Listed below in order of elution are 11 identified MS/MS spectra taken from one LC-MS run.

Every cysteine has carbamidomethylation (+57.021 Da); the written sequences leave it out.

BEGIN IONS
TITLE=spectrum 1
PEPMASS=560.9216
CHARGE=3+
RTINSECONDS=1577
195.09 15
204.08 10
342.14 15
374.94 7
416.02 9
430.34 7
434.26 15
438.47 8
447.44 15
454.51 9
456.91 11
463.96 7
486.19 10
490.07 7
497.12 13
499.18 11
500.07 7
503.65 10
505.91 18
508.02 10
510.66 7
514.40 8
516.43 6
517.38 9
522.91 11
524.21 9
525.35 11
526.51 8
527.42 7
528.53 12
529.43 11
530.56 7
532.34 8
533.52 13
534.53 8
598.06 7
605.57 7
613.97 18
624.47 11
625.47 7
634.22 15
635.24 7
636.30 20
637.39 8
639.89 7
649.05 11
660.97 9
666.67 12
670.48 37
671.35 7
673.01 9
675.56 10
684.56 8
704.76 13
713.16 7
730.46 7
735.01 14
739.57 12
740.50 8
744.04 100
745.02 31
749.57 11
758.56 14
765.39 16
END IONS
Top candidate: GHFIMSDKESDTEGK (prob. 99%)
Modified residues: none
Elemental formula: C70H109N19O27S
Matched intensity: 38%
Peak assignments:
mz,ion
744.04,y13++
670.48,y12++
636.30,y6
613.97,y11++
765.39,y7
434.26,y4
195.09,b2
447.44,y8++ or y12+++
342.14,b3
739.57,b13++
624.47,b11++
204.08,y2
637.39,y6 isotope
730.46,b13-H2O++

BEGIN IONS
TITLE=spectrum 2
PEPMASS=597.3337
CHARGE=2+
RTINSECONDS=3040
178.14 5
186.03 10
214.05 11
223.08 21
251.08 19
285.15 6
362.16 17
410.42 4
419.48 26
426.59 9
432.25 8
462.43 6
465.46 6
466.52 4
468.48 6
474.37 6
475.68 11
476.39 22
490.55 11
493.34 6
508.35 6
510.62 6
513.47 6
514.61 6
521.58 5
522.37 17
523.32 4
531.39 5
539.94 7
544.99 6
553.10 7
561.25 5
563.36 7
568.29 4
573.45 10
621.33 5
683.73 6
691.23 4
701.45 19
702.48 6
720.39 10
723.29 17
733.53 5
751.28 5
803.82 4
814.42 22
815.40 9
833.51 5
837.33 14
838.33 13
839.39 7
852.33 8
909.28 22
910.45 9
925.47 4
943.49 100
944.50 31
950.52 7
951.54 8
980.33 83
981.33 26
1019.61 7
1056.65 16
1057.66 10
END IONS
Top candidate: HIEIQVIADR (prob. 99%)
Modified residues: none
Elemental formula: C52H88N16O16
Matched intensity: 39%
Peak assignments:
mz,ion
943.49,y8
944.50,y8 isotope
814.42,y7
223.08,a2
251.08,b2
701.45,y6
362.16,b3-H2O
1056.65,y9
1057.66,y9 isotope
573.45,y5
720.39,b6
1019.61,b9
493.34,b4
474.37,y4
621.33,b5
833.51,b7
925.47,y8-H2O

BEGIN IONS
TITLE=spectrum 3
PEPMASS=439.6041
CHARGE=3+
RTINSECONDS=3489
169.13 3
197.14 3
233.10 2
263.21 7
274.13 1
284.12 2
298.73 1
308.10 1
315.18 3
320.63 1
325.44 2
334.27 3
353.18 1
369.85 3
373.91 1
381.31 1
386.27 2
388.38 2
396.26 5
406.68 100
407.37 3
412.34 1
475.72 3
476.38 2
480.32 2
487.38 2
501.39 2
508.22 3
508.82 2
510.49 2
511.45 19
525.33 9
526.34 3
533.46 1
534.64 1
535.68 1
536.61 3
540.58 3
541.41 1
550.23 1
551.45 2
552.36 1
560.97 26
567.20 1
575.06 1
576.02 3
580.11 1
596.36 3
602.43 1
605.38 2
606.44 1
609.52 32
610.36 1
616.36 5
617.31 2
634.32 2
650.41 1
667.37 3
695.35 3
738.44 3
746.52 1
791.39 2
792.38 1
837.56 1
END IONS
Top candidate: VPVAIVAAAHAAVK (prob. 99%)
Modified residues: none
Elemental formula: C61H105N17O15
Matched intensity: 71%
Peak assignments:
mz,ion
406.68,y13+++
609.52,y13++
560.97,y12++
511.45,y11++
525.33,y5
263.21,y5++
169.13,a2
475.72,y10++
596.36,y6
197.14,b2
738.44,y8
369.85,y8++
334.27,y7++
667.37,y7
526.34,y5 isotope

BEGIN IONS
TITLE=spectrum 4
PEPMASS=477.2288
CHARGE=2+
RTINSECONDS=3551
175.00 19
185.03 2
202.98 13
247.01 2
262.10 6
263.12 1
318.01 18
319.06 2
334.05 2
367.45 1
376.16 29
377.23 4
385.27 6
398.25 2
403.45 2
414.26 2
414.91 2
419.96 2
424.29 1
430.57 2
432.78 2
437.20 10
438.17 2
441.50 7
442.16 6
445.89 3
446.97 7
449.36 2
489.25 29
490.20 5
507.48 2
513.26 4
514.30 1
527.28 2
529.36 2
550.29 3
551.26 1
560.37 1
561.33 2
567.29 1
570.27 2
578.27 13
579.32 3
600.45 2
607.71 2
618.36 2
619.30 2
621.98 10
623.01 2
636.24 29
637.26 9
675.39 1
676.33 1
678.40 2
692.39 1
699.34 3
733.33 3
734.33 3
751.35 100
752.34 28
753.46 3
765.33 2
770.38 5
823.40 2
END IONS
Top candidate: AMDFLNSR (prob. 99%)
Modified residues: none
Elemental formula: C40H64N12O13S
Matched intensity: 73%
Peak assignments:
mz,ion
751.35,y6
376.16,y3
636.24,y5
489.25,y4
752.34,y6 isotope
175.00,a2 or y1
318.01,b3
578.27,b5
202.98,b2
437.20,a4
637.26,y5 isotope
262.10,y2
490.20,y4 isotope
377.23,y3 isotope
550.29,a5
733.33,y6-H2O
579.32,b5 isotope

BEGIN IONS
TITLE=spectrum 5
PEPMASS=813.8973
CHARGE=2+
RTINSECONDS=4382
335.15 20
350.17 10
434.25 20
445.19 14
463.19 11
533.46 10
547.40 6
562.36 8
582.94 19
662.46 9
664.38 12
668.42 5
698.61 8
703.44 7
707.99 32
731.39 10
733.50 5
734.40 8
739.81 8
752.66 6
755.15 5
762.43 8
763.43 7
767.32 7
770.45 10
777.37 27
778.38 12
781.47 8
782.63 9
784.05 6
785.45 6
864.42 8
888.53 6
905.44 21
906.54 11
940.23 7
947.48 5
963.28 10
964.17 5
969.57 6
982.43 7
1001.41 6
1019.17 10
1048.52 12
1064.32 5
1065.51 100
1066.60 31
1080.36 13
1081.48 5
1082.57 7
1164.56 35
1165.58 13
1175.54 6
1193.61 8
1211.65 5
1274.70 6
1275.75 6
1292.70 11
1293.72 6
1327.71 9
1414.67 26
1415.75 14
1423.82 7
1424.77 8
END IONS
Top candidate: LVSYVCQDDIVMGK (prob. 99%)
Modified residues: only the fixed ones
Elemental formula: C70H115N17O23S2
Matched intensity: 70%
Peak assignments:
mz,ion
1065.51,y9
1164.56,y10
707.99,y12++
1066.60,y9 isotope
777.37,y7
1414.67,y12
905.44,y8
434.25,y4
335.15,y3
582.94,y10++
1415.75,y12 isotope
445.19,b4-H2O
1165.58,y10 isotope
1080.36,b9
778.38,y7 isotope
664.38,y11++
1048.52,y9-NH3
906.54,y8 isotope
463.19,b4
1292.70,b11
533.46,y9++
1327.71,y11
662.46,y6
562.36,b5
1193.61,b10
1293.72,b11 isotope
547.40,y5
1274.70,b11-H2O
1175.54,b10-H2O
1275.75,b11-H2O isotope
1081.48,b9 isotope
947.48,b8-H2O

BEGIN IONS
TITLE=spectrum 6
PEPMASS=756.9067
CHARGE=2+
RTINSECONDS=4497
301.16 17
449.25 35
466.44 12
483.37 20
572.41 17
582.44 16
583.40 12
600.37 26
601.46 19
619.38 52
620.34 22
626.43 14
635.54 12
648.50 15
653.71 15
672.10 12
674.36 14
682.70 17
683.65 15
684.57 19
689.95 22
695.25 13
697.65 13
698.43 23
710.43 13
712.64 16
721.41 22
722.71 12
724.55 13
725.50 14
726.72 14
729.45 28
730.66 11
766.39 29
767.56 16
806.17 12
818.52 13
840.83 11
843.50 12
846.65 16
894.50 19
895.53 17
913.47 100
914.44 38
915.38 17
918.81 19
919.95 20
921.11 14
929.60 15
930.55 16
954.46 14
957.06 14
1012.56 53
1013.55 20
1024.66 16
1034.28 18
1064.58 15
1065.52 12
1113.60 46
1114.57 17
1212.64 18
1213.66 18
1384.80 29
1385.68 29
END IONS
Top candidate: KGDVTVFFGLSGTGK (prob. 99%)
Modified residues: none
Elemental formula: C69H109N17O21
Matched intensity: 51%
Peak assignments:
mz,ion
913.47,y9
1012.56,y10
619.38,y7
1113.60,y11
914.44,y9 isotope
449.25,y5
1384.80,y14
1385.68,y14 isotope
766.39,y8
729.45,b7-H2O
600.37,b6
620.34,y7 isotope
1013.55,y10 isotope
483.37,b5-H2O
894.50,b8
1212.64,y12
301.16,b3
1114.57,y11 isotope
572.41,a6
767.56,y8 isotope
1064.58,b10
1065.52,b10 isotope

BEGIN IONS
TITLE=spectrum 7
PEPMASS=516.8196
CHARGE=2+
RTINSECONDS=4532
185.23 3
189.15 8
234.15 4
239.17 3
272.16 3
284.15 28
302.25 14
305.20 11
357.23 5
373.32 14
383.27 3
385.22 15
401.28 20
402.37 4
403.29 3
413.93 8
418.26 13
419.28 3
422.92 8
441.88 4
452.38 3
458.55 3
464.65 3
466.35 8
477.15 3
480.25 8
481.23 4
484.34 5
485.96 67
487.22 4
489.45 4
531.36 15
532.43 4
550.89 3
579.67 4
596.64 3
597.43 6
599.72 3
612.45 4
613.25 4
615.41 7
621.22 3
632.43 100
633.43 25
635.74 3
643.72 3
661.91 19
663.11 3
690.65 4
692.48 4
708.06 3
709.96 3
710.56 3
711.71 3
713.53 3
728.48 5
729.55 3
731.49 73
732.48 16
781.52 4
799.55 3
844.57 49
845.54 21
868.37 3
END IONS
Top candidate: TSLVTILASK (prob. 99%)
Modified residues: none
Elemental formula: C46H85N11O15
Matched intensity: 66%
Peak assignments:
mz,ion
632.43,y6
731.49,y7
844.57,y8
284.15,b3-H2O
633.43,y6 isotope
845.54,y8 isotope
401.28,b4
732.48,y7 isotope
531.36,y5
302.25,b3
373.32,a4
418.26,y4
305.20,y3
189.15,b2
597.43,b6-H2O
728.48,b7
484.34,b5-H2O
234.15,y2
402.37,b4 isotope
532.43,y5 isotope
781.52,b8-H2O
383.27,b4-H2O
799.55,b8
713.53,y7-H2O
729.55,b7 isotope
710.56,b7-H2O
419.28,y4 isotope

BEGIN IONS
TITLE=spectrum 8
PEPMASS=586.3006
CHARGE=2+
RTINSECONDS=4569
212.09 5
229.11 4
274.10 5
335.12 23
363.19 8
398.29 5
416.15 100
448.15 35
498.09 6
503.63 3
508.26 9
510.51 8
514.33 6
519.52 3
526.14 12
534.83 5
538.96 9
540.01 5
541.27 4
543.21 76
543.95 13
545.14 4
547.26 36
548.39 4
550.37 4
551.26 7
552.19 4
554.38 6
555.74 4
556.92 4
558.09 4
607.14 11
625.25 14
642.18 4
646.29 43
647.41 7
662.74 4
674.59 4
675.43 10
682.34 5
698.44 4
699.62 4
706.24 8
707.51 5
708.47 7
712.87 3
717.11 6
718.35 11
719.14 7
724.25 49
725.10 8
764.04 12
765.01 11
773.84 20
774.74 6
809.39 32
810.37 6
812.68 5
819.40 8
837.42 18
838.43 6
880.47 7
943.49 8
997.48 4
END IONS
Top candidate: GSFAYVVLCR (prob. 99%)
Modified residues: only the fixed ones
Elemental formula: C53H82N14O14S
Matched intensity: 45%
Peak assignments:
mz,ion
724.25,b7
646.29,y5
547.26,y4
448.15,y3
809.39,y6
335.12,y2
837.42,b8
625.25,b6
526.14,b5
508.26,b5-H2O
819.40,b8-H2O
725.10,b7 isotope
706.24,b7-H2O
363.19,b4
880.47,y7
647.41,y5 isotope
514.33,y8++
838.43,b8 isotope
810.37,y6 isotope
274.10,b3-H2O
997.48,b9
548.39,y4 isotope

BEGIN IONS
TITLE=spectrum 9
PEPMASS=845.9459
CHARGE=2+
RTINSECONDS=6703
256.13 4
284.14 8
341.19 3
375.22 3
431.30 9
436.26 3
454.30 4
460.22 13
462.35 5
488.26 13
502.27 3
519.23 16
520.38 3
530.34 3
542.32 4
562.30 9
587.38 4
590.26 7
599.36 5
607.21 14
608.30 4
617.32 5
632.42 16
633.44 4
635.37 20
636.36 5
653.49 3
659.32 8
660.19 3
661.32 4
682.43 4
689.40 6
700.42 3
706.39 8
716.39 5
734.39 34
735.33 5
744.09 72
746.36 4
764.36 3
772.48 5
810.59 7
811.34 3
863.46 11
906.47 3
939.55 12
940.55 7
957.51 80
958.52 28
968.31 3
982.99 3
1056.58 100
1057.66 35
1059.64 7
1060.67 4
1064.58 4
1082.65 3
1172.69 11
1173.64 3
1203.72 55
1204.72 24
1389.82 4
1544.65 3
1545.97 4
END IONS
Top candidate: FGPWFVEPVIGSIDK (prob. 99%)
Modified residues: none
Elemental formula: C83H119N17O21
Matched intensity: 83%
Peak assignments:
mz,ion
1056.58,y10
957.51,y9
744.09,y13++
1203.72,y11
1057.66,y10 isotope
734.39,b6
958.52,y9 isotope
1204.72,y11 isotope
635.37,b5
632.42,y6
519.23,y5
607.21,a5
460.22,a4
488.26,b4
939.55,y9-H2O
1172.69,b10
863.46,b7
706.39,a6
284.14,b3-H2O
810.59,y8-H2O
1059.64,b9
716.39,b6-H2O
636.36,b5 isotope
462.35,y4
772.48,y14++
735.33,b6 isotope
617.32,b5-H2O
1389.82,y12
1060.67,b9 isotope
633.44,y6 isotope
520.38,y5 isotope
502.27,y5-NH3
375.22,y3
1173.64,b10 isotope

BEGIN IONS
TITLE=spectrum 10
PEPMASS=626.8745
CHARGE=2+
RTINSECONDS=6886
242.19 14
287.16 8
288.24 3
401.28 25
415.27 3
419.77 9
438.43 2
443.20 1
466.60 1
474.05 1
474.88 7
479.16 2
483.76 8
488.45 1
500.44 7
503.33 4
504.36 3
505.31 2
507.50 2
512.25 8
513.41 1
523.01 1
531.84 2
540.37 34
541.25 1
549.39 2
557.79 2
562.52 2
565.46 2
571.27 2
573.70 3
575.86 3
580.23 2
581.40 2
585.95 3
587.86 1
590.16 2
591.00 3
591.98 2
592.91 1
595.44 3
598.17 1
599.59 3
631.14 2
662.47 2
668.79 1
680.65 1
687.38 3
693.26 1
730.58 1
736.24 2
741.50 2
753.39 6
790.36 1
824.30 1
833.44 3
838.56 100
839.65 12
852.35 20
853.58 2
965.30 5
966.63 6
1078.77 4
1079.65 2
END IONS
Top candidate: (ac)-MIQPQLVLLR (prob. 99%)
Modified residues: acetylation on the N-terminus
Elemental formula: C57H101N15O14S
Matched intensity: 68%
Peak assignments:
mz,ion
838.56,y7
540.37,y9++
401.28,y3
852.35,b7
839.65,y7 isotope
419.77,y7++
287.16,b2
512.25,b4
500.44,y4
753.39,b6
966.63,y8
1078.77,b9
288.24,y2
415.27,b3
595.44,y5-H2O
1079.65,b9 isotope
513.41,b4 isotope

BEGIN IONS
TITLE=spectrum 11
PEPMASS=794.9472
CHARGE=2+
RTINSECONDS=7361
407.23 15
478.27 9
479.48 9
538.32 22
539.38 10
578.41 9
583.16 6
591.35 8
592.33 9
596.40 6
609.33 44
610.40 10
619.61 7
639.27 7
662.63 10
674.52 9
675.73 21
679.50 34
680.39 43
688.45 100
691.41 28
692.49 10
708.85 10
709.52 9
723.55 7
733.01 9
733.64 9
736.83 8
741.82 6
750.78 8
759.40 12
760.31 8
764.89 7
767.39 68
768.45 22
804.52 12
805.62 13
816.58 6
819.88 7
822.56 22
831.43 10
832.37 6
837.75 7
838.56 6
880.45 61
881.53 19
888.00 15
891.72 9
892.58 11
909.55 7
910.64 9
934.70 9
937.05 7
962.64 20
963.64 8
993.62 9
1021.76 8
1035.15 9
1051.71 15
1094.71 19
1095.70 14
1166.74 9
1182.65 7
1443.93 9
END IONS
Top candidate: VNPIATILSAAMM(ox)LK (prob. 95%) or VNPIATILSAAM(ox)MLK (prob. 5%)
The site of the modification is ambiguous.
Modified residues: oxidation on M13
Elemental formula: C70H125N17O20S2
Matched intensity: 70%
Peak assignments (first sequence):
mz,ion
688.45,y13++
767.39,y7
880.45,y8
609.33,y5
680.39,y6
679.50,y13-H2O++
691.41,b7-H2O
768.45,y7 isotope
538.32,y4
822.56,b8
962.64,b10-H2O
881.53,y8 isotope
1094.71,y10
407.23,y3 or b4-NH3
1051.71,b11
1095.70,y10 isotope
805.62,b8-NH3
804.52,b8-H2O
892.58,b9-NH3
692.49,b7-H2O isotope
610.40,y5 isotope
539.38,y4 isotope
578.41,b6-H2O
478.27,b5-NH3
709.52,b7
592.33,y5-NH3
993.62,y9
591.35,y5-H2O
909.55,b9
1182.65,b12
596.40,b6

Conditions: Experimental condition: organism: Lotmaria passim; material: extracellular polymeric substances with extracellular vesicles from promastigotes; time: late-log phase; extract: 100,000 x g ultracentrifugation pellet, in-gel trypsin digest. Proteolytic enzyme: trypsin. Peptides were fragmented with CID and the spectra were recorded on LTQ Orbitrap Velos. MS2 resolution: low (0.5 m/z tolerance).